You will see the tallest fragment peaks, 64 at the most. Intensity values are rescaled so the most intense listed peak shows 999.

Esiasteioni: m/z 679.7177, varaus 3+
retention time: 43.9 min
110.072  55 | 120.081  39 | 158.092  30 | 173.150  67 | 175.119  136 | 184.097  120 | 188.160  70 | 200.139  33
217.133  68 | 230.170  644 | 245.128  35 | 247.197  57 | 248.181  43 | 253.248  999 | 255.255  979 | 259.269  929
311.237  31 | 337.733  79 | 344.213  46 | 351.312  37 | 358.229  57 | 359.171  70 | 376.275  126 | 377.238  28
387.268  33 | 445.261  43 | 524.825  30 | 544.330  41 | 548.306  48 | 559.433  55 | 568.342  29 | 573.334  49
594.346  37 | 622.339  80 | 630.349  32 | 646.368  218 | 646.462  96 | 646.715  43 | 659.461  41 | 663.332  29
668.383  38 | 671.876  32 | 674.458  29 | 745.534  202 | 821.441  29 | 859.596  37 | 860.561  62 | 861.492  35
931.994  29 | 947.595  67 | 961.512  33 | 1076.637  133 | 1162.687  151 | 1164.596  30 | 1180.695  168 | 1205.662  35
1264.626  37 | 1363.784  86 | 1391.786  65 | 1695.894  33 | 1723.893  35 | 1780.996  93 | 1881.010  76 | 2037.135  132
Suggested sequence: [+229.1629]-K[+229.1629]SVSSESK[+100.0160]PFNLR [good, 85%]
Molecular formula: C84[13C]8H151N21[15N]2O28
Calculated monoisotopic mass: 2036.1308 Da
Precursor error: +0.2 ppm
Explained intensity: 30%
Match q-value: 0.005
Fragment matches: 230.170: intact tag; 646.368: y5; 745.534: a3; 175.119: y1; 1076.637: b6; 2037.135: prec; 646.462: a2; 1363.784: a8; 337.733: b2++; 947.595: b5; 1391.786: b8; 860.561: b4; 559.433: a1; 573.334: b7-H2O++; 120.081: immonium F; 1264.626: y10; 961.512: y7; 387.268: b3++; 158.092: y1-NH3; 674.458: b2

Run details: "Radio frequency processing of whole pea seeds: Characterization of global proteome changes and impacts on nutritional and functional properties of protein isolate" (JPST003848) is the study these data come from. The origin of the sample is Lathyrus oleraceus subsp. oleraceus. Conditions of this sample: material: seed protein isolate. Cleaved with trypsin. The mass spectrometer used for acquisition was Q Exactive.